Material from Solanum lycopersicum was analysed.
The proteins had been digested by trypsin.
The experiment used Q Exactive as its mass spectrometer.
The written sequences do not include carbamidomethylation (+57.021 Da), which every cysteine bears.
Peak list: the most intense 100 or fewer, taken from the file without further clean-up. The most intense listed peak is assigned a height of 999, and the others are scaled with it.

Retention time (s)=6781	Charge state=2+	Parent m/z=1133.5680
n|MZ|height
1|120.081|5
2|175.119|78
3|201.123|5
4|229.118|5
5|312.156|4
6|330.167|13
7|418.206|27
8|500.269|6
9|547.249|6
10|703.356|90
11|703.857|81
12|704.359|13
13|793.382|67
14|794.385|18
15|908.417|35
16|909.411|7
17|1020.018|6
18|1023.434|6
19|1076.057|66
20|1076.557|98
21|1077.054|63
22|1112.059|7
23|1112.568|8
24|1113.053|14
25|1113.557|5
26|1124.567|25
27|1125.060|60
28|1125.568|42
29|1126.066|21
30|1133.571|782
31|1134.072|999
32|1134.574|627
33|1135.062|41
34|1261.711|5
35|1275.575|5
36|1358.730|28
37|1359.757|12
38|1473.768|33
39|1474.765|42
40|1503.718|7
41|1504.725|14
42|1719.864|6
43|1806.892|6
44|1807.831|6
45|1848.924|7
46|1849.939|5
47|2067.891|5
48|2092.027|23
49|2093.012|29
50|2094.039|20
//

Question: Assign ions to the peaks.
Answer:
175.119,y1
418.206,y3
547.249,y4
793.382,y6
908.417,y7
1023.434,y8
703.356,y11++
1076.057,y18++
229.118,b2
330.167,b3
500.269,b5
1358.730,b12
1473.768,b13
1719.864,b15
1848.924,b16
2092.027,b18
1275.575,y10-NH3
1503.718,y12-NH3
1806.892,y15-NH3
312.156,b3-H2O
201.123,a2
1124.567,p-H2O++
1125.060,p-NH3++
1133.571,p++
120.081,imm(F)
703.857,y11++ isotope
704.359,y11++ 2nd isotope
794.385,y6 isotope
1076.557,y18++ isotope
1077.054,y18++ 2nd isotope
1125.568,p-NH3++ isotope
1126.066,p-NH3++ 2nd isotope
1134.072,p++ isotope
1134.574,p++ 2nd isotope
1474.765,b13 isotope
1849.939,b16 isotope

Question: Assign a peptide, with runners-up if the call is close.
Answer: DITLGFVDLLRDDFVEQDR, 0.99